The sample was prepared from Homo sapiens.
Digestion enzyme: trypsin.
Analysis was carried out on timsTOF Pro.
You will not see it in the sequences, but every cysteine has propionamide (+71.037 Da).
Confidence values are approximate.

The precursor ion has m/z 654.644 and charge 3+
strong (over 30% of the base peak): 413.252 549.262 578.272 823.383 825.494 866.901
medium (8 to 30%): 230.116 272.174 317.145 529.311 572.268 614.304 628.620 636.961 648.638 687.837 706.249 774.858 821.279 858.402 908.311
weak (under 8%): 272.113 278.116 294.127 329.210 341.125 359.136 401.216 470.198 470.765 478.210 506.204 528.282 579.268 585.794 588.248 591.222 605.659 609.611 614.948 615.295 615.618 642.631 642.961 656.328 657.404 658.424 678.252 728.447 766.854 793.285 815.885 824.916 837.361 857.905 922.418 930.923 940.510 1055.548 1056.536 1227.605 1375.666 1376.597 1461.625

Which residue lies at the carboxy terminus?
Arginine, R.

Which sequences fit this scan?
TQSPCFGDDDPAKKEPR
Estimated probability: 0.99

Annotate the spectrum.
b2+	230.116
y2+	272.174
b3+	317.145
y5++	329.210
y3+	401.216
y7++	413.252
y8++	470.765
y9++	528.282
y4+	529.311
y14+++	549.262
y15+++	578.272
y10++	585.794
b5+	588.248
internal-PCFGD	591.222
y11++	614.304
precursor-H2O+++	648.638
y5+	657.404
y12++	687.837
internal-PCFGDD	706.249
y6+	728.447
y13++	774.858
y14++	823.383
y7+	825.494
b15-NH3++	837.361
y15-H2O++	857.905
y15-NH3++	858.402
y15++	866.901
y16-NH3++	922.418
y16++	930.923
y8+	940.510
y9+	1055.548
y11+	1227.605